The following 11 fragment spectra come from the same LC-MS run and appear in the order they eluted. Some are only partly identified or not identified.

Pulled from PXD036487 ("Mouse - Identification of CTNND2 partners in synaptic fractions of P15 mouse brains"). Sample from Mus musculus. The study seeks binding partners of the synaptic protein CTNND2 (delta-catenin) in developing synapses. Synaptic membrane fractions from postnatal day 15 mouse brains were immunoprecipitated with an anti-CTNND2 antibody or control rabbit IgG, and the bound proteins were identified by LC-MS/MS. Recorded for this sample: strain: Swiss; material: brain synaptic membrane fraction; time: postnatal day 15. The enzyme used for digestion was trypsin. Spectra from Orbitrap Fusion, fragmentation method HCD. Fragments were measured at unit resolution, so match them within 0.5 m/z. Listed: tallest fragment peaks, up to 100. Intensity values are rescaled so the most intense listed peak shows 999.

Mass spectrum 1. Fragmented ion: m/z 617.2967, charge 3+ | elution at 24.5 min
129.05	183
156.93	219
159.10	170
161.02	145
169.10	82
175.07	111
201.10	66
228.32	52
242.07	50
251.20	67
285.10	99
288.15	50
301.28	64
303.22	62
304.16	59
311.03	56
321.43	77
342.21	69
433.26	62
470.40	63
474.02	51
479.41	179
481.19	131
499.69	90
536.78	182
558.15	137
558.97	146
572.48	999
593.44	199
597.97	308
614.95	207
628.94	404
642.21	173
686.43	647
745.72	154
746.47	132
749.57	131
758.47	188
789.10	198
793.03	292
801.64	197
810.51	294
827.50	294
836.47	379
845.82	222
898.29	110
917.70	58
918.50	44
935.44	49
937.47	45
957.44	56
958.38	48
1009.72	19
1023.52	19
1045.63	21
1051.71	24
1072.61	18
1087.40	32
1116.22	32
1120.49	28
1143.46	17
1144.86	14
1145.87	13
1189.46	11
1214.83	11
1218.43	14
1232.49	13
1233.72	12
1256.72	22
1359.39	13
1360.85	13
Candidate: GARPGPGLHDNAIDSGSSAA
Match confidence: 0.98
Calculated monoisotopic mass: 1848.8715 Da
Error: -1.7 ppm
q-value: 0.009
Neutral mass: 1848.868 Da
Matched peaks: 129.05 [b2+]; 161.02 [y2+]; 285.10 [b3+]; 479.41 [y6+]; 536.78 [b11++]; 572.48 [b12++]; 593.44 [b7+]; 628.94 [b13++]; 686.43 [b14++]; 749.57 [b16-H2O++]; 758.47 [b16++]; 793.03 [b17-H2O++]; 836.47 [b18-H2O++]; 845.82 [b18++]; 1072.61 [b11+]; 1256.72 [b13+]

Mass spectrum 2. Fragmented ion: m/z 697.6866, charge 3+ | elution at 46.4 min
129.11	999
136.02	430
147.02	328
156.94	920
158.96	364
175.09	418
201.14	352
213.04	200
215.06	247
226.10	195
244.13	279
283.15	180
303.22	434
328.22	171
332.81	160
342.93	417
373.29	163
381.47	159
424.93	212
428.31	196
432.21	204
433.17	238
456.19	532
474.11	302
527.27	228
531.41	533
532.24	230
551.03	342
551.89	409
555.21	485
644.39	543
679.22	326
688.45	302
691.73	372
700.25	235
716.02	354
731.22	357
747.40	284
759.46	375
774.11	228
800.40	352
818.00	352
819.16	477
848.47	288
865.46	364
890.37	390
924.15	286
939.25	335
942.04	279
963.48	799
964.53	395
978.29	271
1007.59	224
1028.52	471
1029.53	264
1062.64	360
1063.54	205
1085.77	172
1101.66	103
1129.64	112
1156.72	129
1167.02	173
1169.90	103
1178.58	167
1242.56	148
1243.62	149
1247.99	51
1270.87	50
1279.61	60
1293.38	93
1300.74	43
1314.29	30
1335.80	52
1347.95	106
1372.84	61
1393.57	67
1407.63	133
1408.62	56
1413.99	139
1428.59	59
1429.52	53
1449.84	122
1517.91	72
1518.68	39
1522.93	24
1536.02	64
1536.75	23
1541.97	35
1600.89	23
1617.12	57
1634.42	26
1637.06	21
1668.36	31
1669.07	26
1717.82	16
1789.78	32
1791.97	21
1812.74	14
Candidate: KDVIVQDDDVDCTLVEKR picked at isotope +1
Match confidence: 0.99
Calculated monoisotopic mass: 2089.0361 Da
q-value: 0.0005
Neutral mass: 2090.038 Da (M+1 peak)
Matched peaks: 175.09 [y1+]; 226.10 [b2-H2O+]; 244.13 [b2+]; 303.22 [y2+]; 373.29 [y6++]; 424.93 [y7++]; 428.31 [a4+]; 432.21 [y3+]; 456.19 [b4+]; 527.27 [a5+]; 531.41 [y4+]; 532.24 [y4+ isotope]; 555.21 [b5+]; 644.39 [y5+]; 691.73 [precursor-H2O+++]; 818.00 [y14++]; 848.47 [y7+]; 924.15 [y16++]; 963.48 [y8+]; 964.53 [y8+ isotope]; 1028.52 [b9+]; 1029.53 [b9+ isotope]; 1062.64 [y9+]; 1063.54 [y9+ isotope]; 1242.56 [b11+]; 1407.63 [y12+]; 1408.62 [y12+ isotope]; 1428.59 [b13-H2O+]; 1429.52 [b13-H2O+ isotope]

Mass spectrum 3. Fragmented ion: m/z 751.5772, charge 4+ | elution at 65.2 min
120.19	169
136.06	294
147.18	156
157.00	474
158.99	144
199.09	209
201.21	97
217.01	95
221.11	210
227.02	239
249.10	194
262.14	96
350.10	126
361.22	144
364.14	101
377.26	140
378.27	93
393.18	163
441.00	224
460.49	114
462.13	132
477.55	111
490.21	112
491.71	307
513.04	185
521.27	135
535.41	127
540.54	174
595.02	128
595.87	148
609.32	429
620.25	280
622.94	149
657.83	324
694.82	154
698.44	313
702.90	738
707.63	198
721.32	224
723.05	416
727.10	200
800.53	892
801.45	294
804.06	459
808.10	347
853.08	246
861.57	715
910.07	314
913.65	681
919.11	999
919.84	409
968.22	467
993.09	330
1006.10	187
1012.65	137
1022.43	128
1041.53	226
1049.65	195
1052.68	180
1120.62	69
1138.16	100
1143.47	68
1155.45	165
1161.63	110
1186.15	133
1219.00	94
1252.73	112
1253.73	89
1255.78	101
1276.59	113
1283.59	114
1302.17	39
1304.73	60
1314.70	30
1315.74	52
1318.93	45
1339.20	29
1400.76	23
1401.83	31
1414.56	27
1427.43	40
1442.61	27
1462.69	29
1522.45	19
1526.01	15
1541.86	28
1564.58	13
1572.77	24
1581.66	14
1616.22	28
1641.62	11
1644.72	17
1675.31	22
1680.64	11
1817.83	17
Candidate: FRGSGDTSNFDDYEEEEIRVS[+79.9663]ITEK
Match confidence: 0.90
Calculated monoisotopic mass: 3002.2819 Da
Error: -0.7 ppm
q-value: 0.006
Neutral mass: 3002.280 Da
Matched peaks: 120.19 [imm F]; 136.06 [imm Y]; 147.18 [y1+]; 361.22 [b3+]; 377.26 [y3+]; 462.13 [b9++]; 490.21 [y4+]; 535.41 [b10++]; 620.25 [b6+]; 657.83 [y11-H3PO4++]; 694.82 [y16+++]; 721.32 [b7+]; 804.06 [y13-H3PO4++]; 808.10 [b8+]; 853.08 [y13++]; 910.07 [b23+++ or y14++]; 919.11 [y15-H3PO4++]; 968.22 [y15++]; 1041.53 [y16++]; 1049.65 [y17-H3PO4++]; 1143.47 [y19-H3PO4++]; 1283.59 [y10+]; 1314.70 [y11-H3PO4+]; 1315.74 [b23-H3PO4++]; 1462.69 [b13+]; 1541.86 [y12+]

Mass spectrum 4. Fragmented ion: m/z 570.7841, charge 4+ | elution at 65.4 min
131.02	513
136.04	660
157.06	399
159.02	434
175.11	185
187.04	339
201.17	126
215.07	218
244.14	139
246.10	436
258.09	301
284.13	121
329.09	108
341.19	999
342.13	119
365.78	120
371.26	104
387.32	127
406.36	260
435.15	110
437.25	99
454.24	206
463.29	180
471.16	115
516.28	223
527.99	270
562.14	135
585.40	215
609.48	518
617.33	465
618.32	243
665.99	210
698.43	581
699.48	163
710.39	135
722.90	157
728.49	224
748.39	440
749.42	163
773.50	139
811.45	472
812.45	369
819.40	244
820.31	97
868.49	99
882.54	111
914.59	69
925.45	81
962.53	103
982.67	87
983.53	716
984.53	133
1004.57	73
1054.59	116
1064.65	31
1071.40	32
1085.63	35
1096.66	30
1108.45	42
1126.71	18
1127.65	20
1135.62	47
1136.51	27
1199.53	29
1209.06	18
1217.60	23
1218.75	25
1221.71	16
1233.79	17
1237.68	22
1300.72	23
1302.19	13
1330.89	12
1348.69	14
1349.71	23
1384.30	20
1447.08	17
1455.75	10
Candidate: MGLMSLTTNLYEGHIEKDAR picked at isotope +1
Match confidence: 0.99
Calculated monoisotopic mass: 2278.1086 Da
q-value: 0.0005
Neutral mass: 2279.107 Da (M+1 peak)
Matched peaks: 136.04 [imm Y]; 157.06 [y1-H2O+]; 175.11 [y1+]; 246.10 [y2+]; 284.13 [b3-H2O+]; 463.29 [y8++]; 516.28 [y13+++]; 527.99 [y9++]; 609.48 [y10++]; 665.99 [y11++]; 722.90 [y12++]; 773.50 [y13++]; 868.49 [y7+]; 925.45 [y8+]; 1054.59 [y9+]; 1199.53 [y10-H2O+]; 1217.60 [y10+]

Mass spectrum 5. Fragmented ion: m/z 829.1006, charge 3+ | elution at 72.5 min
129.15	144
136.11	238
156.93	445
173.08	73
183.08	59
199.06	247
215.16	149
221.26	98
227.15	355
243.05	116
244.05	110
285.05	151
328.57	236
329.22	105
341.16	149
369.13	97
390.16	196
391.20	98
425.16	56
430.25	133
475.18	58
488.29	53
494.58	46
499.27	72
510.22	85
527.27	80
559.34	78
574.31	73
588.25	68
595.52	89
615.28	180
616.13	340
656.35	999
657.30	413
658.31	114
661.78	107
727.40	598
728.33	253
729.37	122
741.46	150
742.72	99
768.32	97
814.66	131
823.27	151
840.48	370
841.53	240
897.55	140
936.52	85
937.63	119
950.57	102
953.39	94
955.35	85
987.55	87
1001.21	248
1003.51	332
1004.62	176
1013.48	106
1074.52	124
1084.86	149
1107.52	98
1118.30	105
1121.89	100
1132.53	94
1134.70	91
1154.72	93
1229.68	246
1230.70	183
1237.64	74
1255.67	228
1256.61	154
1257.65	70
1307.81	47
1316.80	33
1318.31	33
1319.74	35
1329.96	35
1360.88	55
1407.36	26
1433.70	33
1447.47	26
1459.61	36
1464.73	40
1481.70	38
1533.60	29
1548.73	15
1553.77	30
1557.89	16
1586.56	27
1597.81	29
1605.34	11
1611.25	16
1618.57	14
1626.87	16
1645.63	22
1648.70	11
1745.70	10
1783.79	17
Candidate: LENGLIKEPCGTPEYLAPEVVGR picked at isotope +1
Match confidence: 0.99
Calculated monoisotopic mass: 2483.2730 Da
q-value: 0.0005
Neutral mass: 2484.280 Da (M+1 peak)
Matched peaks: 136.11 [imm Y]; 215.16 [a2+]; 243.05 [b2+]; 329.22 [a3+]; 430.25 [y4+]; 499.27 [a5+]; 510.22 [b5-NH3+]; 527.27 [b5+]; 559.34 [y5+]; 615.28 [y11++]; 616.13 [y17+++]; 656.35 [y6+]; 657.30 [y6+ isotope]; 727.40 [y7+]; 728.33 [y7+ isotope]; 741.46 [b14++]; 768.32 [b7+]; 840.48 [y8+]; 841.53 [y8+ isotope]; 897.55 [b8+]; 1003.51 [y9+]; 1004.62 [y9+ isotope]; 1118.30 [b21-H2O++]; 1121.89 [y21++]; 1132.53 [y10+]; 1154.72 [b11+]; 1229.68 [y11+]; 1230.70 [y11+ isotope]; 1237.64 [b12-H2O+]; 1255.67 [b12+]; 1256.61 [b12+ isotope]; 1464.73 [b14-NH3+]; 1481.70 [b14+]

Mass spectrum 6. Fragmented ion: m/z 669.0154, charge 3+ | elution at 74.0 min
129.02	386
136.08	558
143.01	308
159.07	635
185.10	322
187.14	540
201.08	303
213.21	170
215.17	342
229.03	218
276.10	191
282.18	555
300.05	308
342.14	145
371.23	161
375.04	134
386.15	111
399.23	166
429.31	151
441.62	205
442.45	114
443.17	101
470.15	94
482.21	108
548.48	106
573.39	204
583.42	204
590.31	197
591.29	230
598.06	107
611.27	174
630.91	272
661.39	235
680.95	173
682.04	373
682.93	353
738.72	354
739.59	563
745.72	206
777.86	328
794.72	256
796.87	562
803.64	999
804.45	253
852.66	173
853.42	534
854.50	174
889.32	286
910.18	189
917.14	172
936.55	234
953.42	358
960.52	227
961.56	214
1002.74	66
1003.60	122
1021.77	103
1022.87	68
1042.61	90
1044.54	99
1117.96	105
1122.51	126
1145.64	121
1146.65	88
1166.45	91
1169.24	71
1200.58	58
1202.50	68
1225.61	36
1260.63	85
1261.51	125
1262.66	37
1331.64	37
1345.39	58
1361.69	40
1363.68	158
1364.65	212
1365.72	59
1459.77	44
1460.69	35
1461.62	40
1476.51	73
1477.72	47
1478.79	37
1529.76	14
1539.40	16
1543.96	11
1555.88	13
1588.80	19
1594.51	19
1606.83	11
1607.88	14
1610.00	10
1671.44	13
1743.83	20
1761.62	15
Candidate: VSLVELCDGQADLASKVEK picked at isotope +1
Match confidence: 0.99
Calculated monoisotopic mass: 2003.0245 Da
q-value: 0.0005
Neutral mass: 2004.024 Da (M+1 peak)
Matched peaks: 129.02 [y1-H2O+]; 159.07 [a2+]; 187.14 [b2+]; 276.10 [y2+]; 282.18 [b3-H2O+]; 300.05 [b3+]; 371.23 [a4+]; 375.04 [y3+]; 399.23 [b4+]; 573.39 [y11++]; 590.31 [y5+]; 630.91 [y12++]; 661.39 [y6+]; 682.04 [y13++]; 738.72 [y14++]; 803.64 [y15++]; 853.42 [y16++]; 889.32 [y8+]; 953.42 [y18++]; 960.52 [y9+]; 1044.54 [b10+]; 1145.64 [y11+]; 1146.65 [y11+ isotope]; 1260.63 [y12+]; 1363.68 [y13+]; 1459.77 [y14-NH3+]; 1460.69 [y14-NH3+ isotope]; 1476.51 [y14+]

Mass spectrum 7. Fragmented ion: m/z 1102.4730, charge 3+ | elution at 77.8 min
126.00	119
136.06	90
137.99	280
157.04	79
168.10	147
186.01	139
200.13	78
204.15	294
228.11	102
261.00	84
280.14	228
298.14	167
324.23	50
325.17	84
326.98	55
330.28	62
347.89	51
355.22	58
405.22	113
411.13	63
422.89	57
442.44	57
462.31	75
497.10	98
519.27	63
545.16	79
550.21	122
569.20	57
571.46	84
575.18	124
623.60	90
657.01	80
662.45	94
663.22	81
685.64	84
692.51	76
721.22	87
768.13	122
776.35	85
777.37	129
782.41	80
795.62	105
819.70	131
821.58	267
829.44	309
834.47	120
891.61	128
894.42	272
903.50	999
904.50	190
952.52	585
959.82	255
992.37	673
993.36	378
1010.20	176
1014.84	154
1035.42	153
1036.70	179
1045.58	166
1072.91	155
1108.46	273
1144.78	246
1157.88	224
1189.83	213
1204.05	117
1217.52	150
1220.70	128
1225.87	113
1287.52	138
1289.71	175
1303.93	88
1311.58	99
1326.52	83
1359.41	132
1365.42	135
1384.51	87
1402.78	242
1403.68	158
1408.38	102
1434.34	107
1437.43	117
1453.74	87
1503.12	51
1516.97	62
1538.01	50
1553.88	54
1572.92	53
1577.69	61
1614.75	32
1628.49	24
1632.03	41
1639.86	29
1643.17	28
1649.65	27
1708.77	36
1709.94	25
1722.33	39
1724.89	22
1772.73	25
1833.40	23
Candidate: HFTEQWYPVTLPTGSGGS[+79.9663]GGMGSGGGGGSGGGSGGK
Match confidence: 0.50
Other contenders: HFTEQWYPVTLPTGS[+79.9663]GGSGGMGSGGGGGSGGGSGGK (confidence 0.30); HFTEQWYPVTLPT[+79.9663]GSGGSGGMGSGGGGGSGGGSGGK (confidence 0.10)
The site of the modification is ambiguous.
Neutral mass: 3304.397 Da
Matched peaks for the leading candidate: 136.06 [imm Y]; 204.15 [y2+]; 330.28 [y4-H2O+]; 405.22 [y5+]; 462.31 [y6+]; 519.27 [y7+]; 777.37 [y11+]; 829.44 [b6+]; 834.47 [y12+]; 903.50 [y25-H3PO4++]; 952.52 [y25++]; 992.37 [b7+]; 993.36 [b7+ isotope]; 1035.42 [y15+]; 1157.88 [y29++]; 1289.71 [b10+]; 1402.78 [b11+]; 1403.68 [b11+ isotope]; 1572.92 [a13+]; 1639.86 [b14-H2O+]; 1708.77 [y24-H3PO4+]; 1709.94 [y24-H3PO4+ isotope]

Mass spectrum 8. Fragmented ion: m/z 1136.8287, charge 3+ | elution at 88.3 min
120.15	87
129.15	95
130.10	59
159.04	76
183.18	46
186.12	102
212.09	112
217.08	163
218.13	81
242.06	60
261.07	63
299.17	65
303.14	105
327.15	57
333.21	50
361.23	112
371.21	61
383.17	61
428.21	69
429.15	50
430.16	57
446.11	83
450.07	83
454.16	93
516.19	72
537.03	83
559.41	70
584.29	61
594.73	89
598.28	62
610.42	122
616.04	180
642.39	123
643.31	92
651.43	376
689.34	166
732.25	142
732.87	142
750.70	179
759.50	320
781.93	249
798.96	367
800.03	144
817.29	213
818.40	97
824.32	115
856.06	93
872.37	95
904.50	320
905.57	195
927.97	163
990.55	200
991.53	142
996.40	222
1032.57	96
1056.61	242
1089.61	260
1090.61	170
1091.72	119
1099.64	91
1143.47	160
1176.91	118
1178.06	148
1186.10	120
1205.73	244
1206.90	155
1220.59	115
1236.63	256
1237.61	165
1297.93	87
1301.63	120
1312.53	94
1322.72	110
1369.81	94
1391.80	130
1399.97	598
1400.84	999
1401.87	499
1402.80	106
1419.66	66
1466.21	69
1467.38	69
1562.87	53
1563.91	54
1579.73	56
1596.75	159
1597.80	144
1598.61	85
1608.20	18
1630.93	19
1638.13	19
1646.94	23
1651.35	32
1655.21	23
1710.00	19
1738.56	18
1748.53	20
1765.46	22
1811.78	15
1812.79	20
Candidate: QTFTGHESDINAICFFPNGNAFATGSDDATCR picked at isotope +1
Match confidence: 0.70
Neutral mass: 3407.464 Da (M+1 peak)
Matched peaks: 120.15 [imm F]; 212.09 [b2-H2O+]; 261.07 [y2-NH3+]; 361.23 [y3-H2O+]; 450.07 [y4+]; 616.04 [b11++]; 651.43 [b12++]; 759.50 [b14++]; 798.96 [y16++]; 824.32 [y8+]; 872.37 [y17++]; 996.40 [y10+]; 1089.61 [y21++]; 1143.47 [y11+]; 1301.63 [b12+]; 1579.73 [y16-NH3+]; 1596.75 [y16+]; 1597.80 [y16+ isotope]; 1811.78 [b16+]; 1812.79 [b16+ isotope]

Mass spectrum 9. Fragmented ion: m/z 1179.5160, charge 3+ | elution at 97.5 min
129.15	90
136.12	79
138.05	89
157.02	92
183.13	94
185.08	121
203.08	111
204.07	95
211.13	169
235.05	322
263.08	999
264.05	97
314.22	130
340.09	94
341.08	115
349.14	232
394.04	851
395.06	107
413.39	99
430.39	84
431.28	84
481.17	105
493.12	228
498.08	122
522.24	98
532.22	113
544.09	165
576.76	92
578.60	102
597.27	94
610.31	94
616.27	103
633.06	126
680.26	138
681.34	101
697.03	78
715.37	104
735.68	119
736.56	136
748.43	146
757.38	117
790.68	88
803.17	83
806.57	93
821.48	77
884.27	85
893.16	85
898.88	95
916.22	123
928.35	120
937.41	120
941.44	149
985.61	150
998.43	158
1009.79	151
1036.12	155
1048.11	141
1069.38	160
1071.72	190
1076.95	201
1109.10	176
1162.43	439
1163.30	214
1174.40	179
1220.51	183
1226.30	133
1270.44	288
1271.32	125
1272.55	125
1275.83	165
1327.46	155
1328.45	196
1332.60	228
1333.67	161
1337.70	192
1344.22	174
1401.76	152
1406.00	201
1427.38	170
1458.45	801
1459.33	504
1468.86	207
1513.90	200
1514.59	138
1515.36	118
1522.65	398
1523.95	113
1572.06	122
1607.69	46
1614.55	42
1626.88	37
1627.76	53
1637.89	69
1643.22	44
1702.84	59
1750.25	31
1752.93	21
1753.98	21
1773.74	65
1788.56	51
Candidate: DFMVQGGDFSEGN[+0.9840]GRGGESIYGGFFEDESFAVK
Match confidence: 0.50
Other contenders: DFMVQ[+0.9840]GGDFSEGNGRGGESIYGGFFEDESFAVK (confidence 0.05)
The site of the modification is ambiguous.
Neutral mass: 3535.526 Da
Matched peaks for the leading candidate: 136.12 [imm Y]; 235.05 [a2+]; 263.08 [b2+]; 394.04 [b3+]; 395.06 [b3+ isotope]; 493.12 [b4+]; 680.26 [y6+]; 748.43 [y13++]; 941.44 [y17++]; 1048.11 [y19++]; 1076.95 [y20++]; 1162.43 [y22++]; 1270.44 [b12+]; 1271.32 [b12+ isotope]; 1332.60 [y12+]; 1333.67 [y12+ isotope]; 1344.22 [y25++]; 1401.76 [y26++]; 1458.45 [y28++]; 1522.65 [y29++]; 1572.06 [y30++]; 1637.89 [y31++]

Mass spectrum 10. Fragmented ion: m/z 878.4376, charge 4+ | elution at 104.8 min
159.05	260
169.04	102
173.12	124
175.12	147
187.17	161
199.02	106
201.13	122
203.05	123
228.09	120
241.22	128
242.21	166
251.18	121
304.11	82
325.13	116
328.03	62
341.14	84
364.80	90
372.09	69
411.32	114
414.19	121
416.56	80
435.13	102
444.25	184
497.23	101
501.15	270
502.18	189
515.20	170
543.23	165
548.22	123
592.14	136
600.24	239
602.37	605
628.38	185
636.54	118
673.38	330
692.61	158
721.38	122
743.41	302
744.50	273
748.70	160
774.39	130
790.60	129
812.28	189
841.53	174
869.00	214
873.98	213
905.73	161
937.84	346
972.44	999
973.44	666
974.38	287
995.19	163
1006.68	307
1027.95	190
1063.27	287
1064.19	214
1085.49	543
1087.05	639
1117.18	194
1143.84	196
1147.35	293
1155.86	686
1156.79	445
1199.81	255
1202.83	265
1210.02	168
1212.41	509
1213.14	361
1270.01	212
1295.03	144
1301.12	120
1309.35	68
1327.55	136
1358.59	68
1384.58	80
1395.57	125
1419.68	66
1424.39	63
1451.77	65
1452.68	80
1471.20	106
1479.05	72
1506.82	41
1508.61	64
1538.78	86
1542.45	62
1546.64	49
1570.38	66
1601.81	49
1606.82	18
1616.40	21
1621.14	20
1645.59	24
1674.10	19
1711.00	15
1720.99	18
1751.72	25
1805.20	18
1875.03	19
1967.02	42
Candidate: HLYTLDGGDIINALCFSPNRYWLCAATGPSIK picked at isotope +1
Match confidence: 0.75
Other contenders: HLYTLDGGDIIN[+0.9840]ALCFSPNRYWLCAATGPSIK (confidence 0.15); HLYTLDGGDIINALCFSPN[+0.9840]RYWLCAATGPSIK (confidence 0.10)
Deamidation and a 13C precursor both add about 1 Da.
Neutral mass: 3509.721 Da (M+1 peak)
Matched peaks for the leading candidate: 159.05 [imm W]; 242.21 [y2-H2O+]; 251.18 [b2+]; 372.09 [b6++]; 414.19 [b3+]; 444.25 [y4+]; 497.23 [b4-H2O+]; 515.20 [b4+]; 543.23 [b10++]; 602.37 [y6+]; 628.38 [b5+]; 673.38 [y7+]; 692.61 [b13++]; 743.41 [b6+]; 790.60 [y14++]; 972.44 [b9+]; 973.44 [b9+ isotope]; 1085.49 [b10+]; 1213.14 [y22++]; 1270.01 [y23++]; 1327.55 [y24++]; 1384.58 [y26++]; 1419.68 [b25++]

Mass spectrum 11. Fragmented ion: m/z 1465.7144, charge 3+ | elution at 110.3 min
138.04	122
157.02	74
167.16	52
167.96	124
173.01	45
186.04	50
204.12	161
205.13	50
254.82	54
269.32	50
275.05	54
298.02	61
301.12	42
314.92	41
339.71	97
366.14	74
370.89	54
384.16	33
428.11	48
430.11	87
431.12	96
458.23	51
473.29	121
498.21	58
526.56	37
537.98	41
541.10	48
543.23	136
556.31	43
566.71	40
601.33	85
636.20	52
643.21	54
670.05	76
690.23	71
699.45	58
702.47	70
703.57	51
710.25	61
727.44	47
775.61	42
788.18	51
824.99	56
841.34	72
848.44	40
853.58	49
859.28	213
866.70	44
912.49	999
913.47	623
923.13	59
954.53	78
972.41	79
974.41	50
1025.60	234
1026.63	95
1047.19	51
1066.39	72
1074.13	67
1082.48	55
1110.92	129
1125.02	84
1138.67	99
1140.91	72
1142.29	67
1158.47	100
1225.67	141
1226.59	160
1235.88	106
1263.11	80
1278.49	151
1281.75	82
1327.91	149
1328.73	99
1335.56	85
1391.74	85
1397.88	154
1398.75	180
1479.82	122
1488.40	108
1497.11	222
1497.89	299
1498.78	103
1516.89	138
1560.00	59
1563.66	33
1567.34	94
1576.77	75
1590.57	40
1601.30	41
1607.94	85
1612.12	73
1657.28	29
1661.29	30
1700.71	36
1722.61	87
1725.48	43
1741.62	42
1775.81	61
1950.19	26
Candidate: DGQELSNDLDAQDPPEDMKQDQDIQAVATSLLPLTQANLR picked at isotope +2
Match confidence: 0.90
Other contenders: DGQELSNDLDAQDPPEDMKQ[+0.9840]DQDIQAVATSLLPLTQANLR picked at isotope +1 (confidence 0.05)
Deamidation and a 13C precursor both add about 1 Da.
Calculated monoisotopic mass: 4392.1027 Da
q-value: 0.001
Neutral mass: 4394.121 Da (M+2 peak)
Matched peaks for the leading candidate: 157.02 [y1-H2O+]; 173.01 [b2+]; 301.12 [b3+]; 384.16 [y3-H2O+]; 430.11 [b4+]; 473.29 [y4+]; 543.23 [b5+]; 601.33 [y5+]; 699.45 [y13++]; 702.47 [y6+]; 841.34 [b8-H2O+]; 848.44 [y16++]; 859.28 [b8+]; 912.49 [y8+]; 913.47 [y8+ isotope]; 972.41 [b9+]; 1025.60 [y9+]; 1026.63 [y9+ isotope]; 1138.67 [y10+]; 1158.47 [b11+]; 1225.67 [y11+]; 1226.59 [b22-H2O++]; 1235.88 [b22++]; 1335.56 [y24++]; 1397.88 [y13+]; 1479.82 [y14-NH3+]; 1497.11 [y27++]